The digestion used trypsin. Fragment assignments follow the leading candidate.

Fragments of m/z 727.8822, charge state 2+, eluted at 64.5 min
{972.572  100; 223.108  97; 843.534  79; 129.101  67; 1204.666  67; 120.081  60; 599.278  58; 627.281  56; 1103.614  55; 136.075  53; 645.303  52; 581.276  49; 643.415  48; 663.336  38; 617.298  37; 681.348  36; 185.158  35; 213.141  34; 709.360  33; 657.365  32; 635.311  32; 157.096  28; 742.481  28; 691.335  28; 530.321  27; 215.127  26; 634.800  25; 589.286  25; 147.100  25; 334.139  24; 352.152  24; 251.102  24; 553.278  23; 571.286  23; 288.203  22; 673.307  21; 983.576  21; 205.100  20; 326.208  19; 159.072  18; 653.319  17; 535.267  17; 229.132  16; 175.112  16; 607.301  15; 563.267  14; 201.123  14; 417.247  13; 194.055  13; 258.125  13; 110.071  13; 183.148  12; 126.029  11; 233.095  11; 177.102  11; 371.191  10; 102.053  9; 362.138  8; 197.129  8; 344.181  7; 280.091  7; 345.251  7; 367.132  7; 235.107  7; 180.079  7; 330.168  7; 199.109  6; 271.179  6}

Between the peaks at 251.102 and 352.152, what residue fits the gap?
The separation is 101.050, consistent with threonine (T) at residue mass 101.048.

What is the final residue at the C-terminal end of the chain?
Arginine [R].

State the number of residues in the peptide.
It has 12 residues.

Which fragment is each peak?
288.203 -> y2 +LR, 417.247 -> y3 +E, 643.415 -> y5 +LL, 742.481 -> y6 +V, 843.534 -> y7 +T, 972.572 -> y8 +E, 1103.614 -> y9 +M, 1204.666 -> y10 +T, 251.102 -> b2 +SY, 352.152 -> b3 +T, 271.179 -> y2-NH3, 233.095 -> b2-H2O, 334.139 -> b3-H2O, 223.108 -> a2, 330.168 -> int. ETV, 362.138 -> int. TME, 136.075 -> Imm-Y

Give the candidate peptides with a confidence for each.
SYTMETVLLELR
Match confidence: confident, 99%
Competing matches: none

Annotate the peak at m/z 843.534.
The ion y7 accounts for m/z 843.534: the last 7 residues (TVLLELR), charge 1+.

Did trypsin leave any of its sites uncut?
No.

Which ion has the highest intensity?
The ion observed at m/z 972.572 is y8. It represents the last 8 residues (ETVLLELR), charge 1+.

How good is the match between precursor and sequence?
Computed m/z 727.8816, giving +0.8 ppm error.